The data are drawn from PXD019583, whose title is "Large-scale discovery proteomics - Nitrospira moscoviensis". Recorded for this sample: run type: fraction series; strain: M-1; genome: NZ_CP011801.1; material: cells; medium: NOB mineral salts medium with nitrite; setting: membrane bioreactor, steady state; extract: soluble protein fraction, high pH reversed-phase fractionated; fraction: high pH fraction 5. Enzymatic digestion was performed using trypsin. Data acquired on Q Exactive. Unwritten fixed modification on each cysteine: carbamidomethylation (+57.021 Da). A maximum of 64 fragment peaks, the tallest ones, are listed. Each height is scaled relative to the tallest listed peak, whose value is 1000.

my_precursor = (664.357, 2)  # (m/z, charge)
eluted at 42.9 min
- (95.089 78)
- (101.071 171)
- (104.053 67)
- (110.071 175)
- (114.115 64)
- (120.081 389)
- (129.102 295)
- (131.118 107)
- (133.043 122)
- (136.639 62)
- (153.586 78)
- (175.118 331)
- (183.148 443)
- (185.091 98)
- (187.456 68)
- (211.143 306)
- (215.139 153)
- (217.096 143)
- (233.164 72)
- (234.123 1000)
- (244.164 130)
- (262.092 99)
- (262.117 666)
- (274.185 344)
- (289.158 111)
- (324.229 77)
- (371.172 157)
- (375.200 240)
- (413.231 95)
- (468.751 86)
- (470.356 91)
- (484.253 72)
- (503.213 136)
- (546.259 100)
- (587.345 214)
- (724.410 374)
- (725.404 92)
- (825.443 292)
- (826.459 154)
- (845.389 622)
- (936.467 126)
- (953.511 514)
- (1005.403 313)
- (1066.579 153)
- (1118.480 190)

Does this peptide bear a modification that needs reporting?
Negative.

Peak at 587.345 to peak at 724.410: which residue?
The gap equals 137.065 and corresponds to histidine (H), which has a residue mass of 137.059.

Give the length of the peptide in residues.
It contains 11 residues.

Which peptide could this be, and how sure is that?
* NFIQTHALEVR (prob. 99%)

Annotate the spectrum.
175.118: y1
274.185: y2
587.345: y5
724.410: y6
825.443: y7
413.231: y7++
953.511: y8
1066.579: y9
262.117: b2
375.200: b3
468.751: y8-NH3++
234.123: a2
101.071: Q immonium
110.071: H immonium
120.081: F immonium
Another precursor seems to contribute: LPLCPMAQENR [z=2] - b2 211.143, y2 289.158, b3 324.229, b4 484.253, y4 546.259, y7 845.389